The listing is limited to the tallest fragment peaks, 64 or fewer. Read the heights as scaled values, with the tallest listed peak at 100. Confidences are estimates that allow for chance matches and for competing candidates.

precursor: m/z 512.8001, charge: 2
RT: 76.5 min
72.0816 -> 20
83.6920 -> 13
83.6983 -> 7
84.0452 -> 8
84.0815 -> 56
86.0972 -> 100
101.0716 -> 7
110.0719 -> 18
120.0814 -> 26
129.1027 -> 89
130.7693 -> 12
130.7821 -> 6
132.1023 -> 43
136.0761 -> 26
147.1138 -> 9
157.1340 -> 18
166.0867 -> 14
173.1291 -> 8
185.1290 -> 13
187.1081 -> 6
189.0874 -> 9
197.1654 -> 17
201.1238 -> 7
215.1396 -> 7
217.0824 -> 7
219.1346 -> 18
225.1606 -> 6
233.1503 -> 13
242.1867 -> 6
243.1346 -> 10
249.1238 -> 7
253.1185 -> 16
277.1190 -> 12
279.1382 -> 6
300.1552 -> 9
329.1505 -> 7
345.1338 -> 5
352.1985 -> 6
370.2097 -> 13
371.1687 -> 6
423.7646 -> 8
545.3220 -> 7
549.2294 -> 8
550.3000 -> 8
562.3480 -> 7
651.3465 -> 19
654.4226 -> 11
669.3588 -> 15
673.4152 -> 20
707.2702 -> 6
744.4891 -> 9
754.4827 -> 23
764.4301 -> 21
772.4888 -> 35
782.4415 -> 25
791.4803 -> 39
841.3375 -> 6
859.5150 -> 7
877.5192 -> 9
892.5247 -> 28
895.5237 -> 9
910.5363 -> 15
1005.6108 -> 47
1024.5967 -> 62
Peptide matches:
1. FRAGLKVSF (fair)
2. AFRVAKVSF (speculative)
The evidence is split between these peptides.
Assigned peaks for the leading candidate: y(1) (166.0867); y(2) (253.1185); y(8) (877.5192); b(5) (545.3220); b(6) (673.4152); b(7) (772.4888); b(8) (859.5150); a(7) (744.4891); parent (1024.5967); Imm-V (72.0816); Imm-K-NH3 (84.0815); Imm-L/I (86.0972); Imm-F (120.0814)
Probably co-isolated: KLLGELHTL, 2+, precursor 512.31. Ions: y(1) (132.1023); y(2) (233.1503); b(2) (242.1867); y(3) (370.2097); b(6) (654.4226); y(6) (669.3588); y(7) (782.4415); b(7) (791.4803); b(8) (892.5247); y(8) (895.5237)

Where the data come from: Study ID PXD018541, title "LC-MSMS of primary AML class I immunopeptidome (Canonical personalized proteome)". Source organism: Homo sapiens. Recorded for this sample: material: xenograft tumor from NSG mouse; clinical group: acute myeloid leukemia; extract: MHC class I peptides. The peptides were not produced by a protease digestion step. MS used: Q Exactive HF.